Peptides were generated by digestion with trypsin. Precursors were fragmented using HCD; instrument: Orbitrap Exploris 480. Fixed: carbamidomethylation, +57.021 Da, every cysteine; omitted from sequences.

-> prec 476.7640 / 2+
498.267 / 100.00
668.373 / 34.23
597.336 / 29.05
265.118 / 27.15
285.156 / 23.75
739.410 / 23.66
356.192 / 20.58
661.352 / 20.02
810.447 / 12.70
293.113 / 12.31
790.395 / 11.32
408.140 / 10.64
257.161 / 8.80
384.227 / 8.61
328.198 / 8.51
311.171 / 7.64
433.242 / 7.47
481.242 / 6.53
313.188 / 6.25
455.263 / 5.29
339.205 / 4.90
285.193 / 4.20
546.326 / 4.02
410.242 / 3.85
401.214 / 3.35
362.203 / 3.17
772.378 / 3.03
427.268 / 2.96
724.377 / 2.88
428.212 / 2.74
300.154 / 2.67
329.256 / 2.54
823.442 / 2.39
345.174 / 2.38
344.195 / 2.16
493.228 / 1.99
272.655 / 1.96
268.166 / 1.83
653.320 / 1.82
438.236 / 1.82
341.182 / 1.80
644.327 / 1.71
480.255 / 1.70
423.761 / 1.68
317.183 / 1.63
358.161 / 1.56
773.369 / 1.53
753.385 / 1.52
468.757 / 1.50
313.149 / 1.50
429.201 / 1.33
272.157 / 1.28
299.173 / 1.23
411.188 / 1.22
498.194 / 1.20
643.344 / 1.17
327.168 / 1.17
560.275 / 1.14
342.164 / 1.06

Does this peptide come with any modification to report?
The answer is no.

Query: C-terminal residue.
Arginine, R.

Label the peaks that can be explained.
- 257.161: a4
- 268.166: internal-AVP
- 285.156: b4
- 299.173: y5++
- 313.188: internal-AAAV
- 328.198: a5
- 339.205: internal-AAVP
- 356.192: b5
- 401.214: y3
- 427.268: a6
- 455.263: b6
- 480.255: y4-H2O
- 481.242: y4-NH3
- 498.267: y4
- 597.336: y5
- 668.373: y6
- 739.410: y7
- 810.447: y8

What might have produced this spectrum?
AAAAAVPPER
Chance of being right: 99%

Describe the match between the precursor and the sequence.
Using the theoretical m/z of 476.7642, one obtains an error of -0.3 ppm.

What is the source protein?
Aconitate hydratase (BHS09_06725, A0AAE6KQZ1), residues 414 to 423.

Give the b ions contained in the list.
b4, b5 and b6.